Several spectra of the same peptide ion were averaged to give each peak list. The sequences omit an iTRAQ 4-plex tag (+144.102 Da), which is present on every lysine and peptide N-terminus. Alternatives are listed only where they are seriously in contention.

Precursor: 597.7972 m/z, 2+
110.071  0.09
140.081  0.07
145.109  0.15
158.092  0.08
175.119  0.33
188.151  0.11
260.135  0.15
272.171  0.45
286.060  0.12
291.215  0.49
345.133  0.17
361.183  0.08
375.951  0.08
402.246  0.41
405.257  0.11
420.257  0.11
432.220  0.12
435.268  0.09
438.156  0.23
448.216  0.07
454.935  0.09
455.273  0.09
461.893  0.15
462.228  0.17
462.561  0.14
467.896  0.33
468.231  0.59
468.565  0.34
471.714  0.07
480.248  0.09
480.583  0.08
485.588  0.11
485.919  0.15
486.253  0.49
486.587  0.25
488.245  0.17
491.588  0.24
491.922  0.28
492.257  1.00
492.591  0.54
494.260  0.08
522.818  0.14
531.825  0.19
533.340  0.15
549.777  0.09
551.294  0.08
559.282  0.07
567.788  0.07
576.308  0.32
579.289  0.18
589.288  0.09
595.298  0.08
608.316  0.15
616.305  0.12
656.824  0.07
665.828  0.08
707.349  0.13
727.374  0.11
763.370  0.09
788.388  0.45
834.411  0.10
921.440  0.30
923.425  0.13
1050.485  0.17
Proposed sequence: ESAFQSEPR
P(correct): 99%
Modifications: only the fixed ones
Elemental formula: C48[13C]3H79N14[15N]O18
Backbone bonds with an ion: 7 of 8
Assigned peaks:
110.071  0.09 <none>
140.081  0.07 <none>
145.109  0.15 <whole tag>
158.092  0.08 <y1-NH3>
175.119  0.33 <y1>
188.151  0.11 <none>
260.135  0.15 <none>
272.171  0.45 <y2>
286.060  0.12 <none>
291.215  0.49 <none>
345.133  0.17 <none>
361.183  0.08 <b2>
375.951  0.08 <none>
402.246  0.41 <none>
405.257  0.11 <none>
420.257  0.11 <none>
432.220  0.12 <b3>
435.268  0.09 <none>
438.156  0.23 <none>
448.216  0.07 <none>
454.935  0.09 <none>
455.273  0.09 <none>
461.893  0.15 <none>
462.228  0.17 <none>
462.561  0.14 <none>
467.896  0.33 <none>
468.231  0.59 <none>
468.565  0.34 <none>
471.714  0.07 <none>
480.248  0.09 <none>
480.583  0.08 <none>
485.588  0.11 <none>
485.919  0.15 <none>
486.253  0.49 <none>
486.587  0.25 <none>
488.245  0.17 <y4>
491.588  0.24 <none>
491.922  0.28 <none>
492.257  1.00 <none>
492.591  0.54 <none>
494.260  0.08 <none>
522.818  0.14 <none>
531.825  0.19 <none>
533.340  0.15 <none>
549.777  0.09 <none>
551.294  0.08 <a4>
559.282  0.07 <none>
567.788  0.07 <none>
576.308  0.32 <none>
579.289  0.18 <b4>
589.288  0.09 <precursor-NH3²⁺>
595.298  0.08 <none>
608.316  0.15 <none>
616.305  0.12 <y5>
656.824  0.07 <none>
665.828  0.08 <none>
707.349  0.13 <b5>
727.374  0.11 <none>
763.370  0.09 <y6>
788.388  0.45 <none>
834.411  0.10 <y7>
921.440  0.30 <y8>
923.425  0.13 <b7>
1050.485  0.17 <none>

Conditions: Taxon: Plasmodium falciparum. The peptide ions were fragmented by HCD.